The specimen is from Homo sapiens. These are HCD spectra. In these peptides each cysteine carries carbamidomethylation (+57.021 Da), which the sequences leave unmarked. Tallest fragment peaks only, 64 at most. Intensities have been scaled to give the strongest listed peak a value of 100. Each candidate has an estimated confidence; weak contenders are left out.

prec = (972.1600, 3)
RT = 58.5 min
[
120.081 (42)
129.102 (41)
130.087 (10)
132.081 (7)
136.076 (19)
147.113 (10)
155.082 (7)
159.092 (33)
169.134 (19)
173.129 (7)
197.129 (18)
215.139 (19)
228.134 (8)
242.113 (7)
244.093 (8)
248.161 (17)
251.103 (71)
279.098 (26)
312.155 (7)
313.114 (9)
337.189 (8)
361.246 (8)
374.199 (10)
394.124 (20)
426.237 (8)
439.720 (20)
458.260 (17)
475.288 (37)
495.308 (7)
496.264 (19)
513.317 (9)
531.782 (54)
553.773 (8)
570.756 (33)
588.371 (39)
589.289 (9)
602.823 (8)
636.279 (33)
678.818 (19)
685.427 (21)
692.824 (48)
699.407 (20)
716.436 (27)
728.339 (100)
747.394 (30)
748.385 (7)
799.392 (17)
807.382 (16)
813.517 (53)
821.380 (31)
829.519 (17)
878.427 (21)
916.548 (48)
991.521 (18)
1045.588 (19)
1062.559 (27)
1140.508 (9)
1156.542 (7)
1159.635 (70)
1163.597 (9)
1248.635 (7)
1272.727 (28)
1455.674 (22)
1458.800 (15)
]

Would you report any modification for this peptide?
Yes. On the peptide: oxidation on M11.

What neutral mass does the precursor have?
2913.458 Da; that is (m/z − 1.00728) times 3.

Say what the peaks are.
147.113 is y1 | 248.161 is y2 | 361.246 is y3 | 475.288 is y4 | 588.371 is y5 | 716.436 is y6 | 829.519 is y7 | 916.548 is y8 | 1045.588 is y9 | 1159.635 is y10 | 1272.727 is y11 | 1458.800 is y12 | 878.427 is b15^2+ | 129.102 is y1-H2O | 130.087 is y1-NH3 | 458.260 is y4-NH3 | 699.407 is y6-NH3 | 173.129 is a2 | 159.092 is Imm-W

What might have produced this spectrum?
VTSDNLSRHDM[Oxidation]LAWINESLQLNLTK
ID confidence: firm
Lower-ranked matches: none